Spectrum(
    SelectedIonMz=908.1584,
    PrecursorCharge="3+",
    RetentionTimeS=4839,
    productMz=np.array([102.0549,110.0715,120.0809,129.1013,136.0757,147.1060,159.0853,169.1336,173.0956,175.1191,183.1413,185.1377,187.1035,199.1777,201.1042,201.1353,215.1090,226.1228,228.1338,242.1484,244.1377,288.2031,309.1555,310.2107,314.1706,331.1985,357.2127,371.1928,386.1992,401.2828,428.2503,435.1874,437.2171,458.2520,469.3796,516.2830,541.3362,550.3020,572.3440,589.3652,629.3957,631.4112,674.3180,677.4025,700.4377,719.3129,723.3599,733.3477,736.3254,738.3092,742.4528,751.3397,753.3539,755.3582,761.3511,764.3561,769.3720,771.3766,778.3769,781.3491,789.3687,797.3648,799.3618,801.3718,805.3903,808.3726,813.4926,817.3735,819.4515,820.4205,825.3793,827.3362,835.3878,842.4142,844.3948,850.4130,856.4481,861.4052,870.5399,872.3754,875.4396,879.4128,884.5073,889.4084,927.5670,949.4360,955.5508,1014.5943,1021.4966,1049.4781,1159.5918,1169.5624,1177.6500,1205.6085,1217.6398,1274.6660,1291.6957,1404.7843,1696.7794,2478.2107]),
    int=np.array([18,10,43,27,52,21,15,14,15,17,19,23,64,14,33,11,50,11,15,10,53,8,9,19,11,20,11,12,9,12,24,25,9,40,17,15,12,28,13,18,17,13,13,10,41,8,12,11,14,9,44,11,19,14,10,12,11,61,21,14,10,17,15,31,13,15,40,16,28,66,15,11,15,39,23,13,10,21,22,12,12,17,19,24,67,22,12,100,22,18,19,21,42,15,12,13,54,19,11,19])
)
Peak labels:
175.1191 → y1
288.2031 → y2
401.2828 → y3
629.3957 → y5
700.4377 → y6
870.5399 → y8
927.5670 → y9
1014.5943 → y10
1177.6500 → y11
1291.6957 → y12
1404.7843 → y13
357.2127 → b4
428.2503 → b5
541.3362 → b6
1205.6085 → b13
1274.6660 → y12-NH3
228.1338 → internal-GGL
242.1484 → internal-GLA
136.0757 → imm Y
Candidate: ALATAITSTSSNSLLNYSGGLAIDLIR (prob. 0.99)
Formula: C118H200N32O41
Intensity explained: 25%
Backbone bonds with an ion: 15 of 26
Order not shown by the fragments: A1-T4, T7-S13, G20-L21, I23-D24

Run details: The digestion used trypsin.